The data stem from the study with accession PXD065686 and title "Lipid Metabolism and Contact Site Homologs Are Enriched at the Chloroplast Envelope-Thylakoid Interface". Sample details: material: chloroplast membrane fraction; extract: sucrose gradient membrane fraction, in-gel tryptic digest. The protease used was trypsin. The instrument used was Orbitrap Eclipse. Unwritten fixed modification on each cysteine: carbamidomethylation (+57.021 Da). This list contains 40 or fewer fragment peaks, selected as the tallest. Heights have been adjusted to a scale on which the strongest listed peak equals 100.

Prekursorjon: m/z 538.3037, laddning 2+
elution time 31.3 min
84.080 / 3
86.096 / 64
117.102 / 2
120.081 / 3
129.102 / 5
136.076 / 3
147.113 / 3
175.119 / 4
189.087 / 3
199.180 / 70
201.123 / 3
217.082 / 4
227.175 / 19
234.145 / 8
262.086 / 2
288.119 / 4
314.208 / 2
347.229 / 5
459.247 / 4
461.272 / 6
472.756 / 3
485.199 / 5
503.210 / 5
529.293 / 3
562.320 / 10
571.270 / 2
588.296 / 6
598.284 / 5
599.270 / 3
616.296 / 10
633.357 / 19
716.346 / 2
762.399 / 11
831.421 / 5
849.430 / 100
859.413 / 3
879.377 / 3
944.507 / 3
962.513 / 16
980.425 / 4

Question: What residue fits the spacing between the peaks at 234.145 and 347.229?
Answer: Peak-to-peak difference 113.084; matches leucine or isoleucine (L/I), residue mass 113.084.

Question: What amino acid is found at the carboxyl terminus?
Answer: K, that is, lysine.

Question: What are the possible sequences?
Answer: ILSEATNISK (99%)

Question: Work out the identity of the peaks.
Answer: immonium K-NH3 (84.080), immonium L/I (86.096), y1-H2O (129.102), y1 (147.113), internal SE-CO (189.087), a2 (199.180), internal LS (201.123), internal SE (217.082), b2 (227.175), y2 (234.145), internal SEA (288.119), b3 (314.208), y3 (347.229), y4 (461.272), y9-H2O++ (472.756), precursor-H2O++ (529.293), y5 (562.320), y6 (633.357), y7 (762.399), y8-H2O (831.421), y8 (849.430), y9-H2O (944.507), y9 (962.513)